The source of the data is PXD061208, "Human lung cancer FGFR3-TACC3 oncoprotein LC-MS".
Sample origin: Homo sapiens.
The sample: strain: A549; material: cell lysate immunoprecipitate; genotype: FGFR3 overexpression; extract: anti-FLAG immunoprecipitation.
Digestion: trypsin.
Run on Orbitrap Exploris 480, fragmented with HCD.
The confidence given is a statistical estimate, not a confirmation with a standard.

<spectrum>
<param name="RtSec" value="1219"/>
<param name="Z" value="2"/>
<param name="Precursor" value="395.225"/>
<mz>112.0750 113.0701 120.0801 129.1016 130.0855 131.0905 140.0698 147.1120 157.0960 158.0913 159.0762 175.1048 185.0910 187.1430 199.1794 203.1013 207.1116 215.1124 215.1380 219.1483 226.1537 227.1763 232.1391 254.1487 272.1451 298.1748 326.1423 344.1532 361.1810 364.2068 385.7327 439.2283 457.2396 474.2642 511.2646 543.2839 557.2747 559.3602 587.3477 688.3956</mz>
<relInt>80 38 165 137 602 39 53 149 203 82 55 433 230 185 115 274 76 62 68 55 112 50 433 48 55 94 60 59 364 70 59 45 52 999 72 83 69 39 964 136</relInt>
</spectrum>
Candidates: {"TTLIEGR": "95%"}
Chemical formula: C33H60N10O12
Calculated monoisotopic mass: 788.4392 Da
Matched intensity: 66%
Neutral mass: 788.435 Da
Order taken from the database: G6-R7
Peak identities: 474.2642: y4, 587.3477: y5, 175.1048: a2, 232.1391: y2, 361.1810: y3, 203.1013: b2, 185.0910: b2-18, 187.1430: int TL-28, 688.3956: y6, 199.1794: int LI-28, 298.1748: b3-18, 158.0913: y1-17, 215.1380: int TL, 215.1124: y2-17, 344.1532: y3-17, 457.2396: y4-17, 227.1763: int LI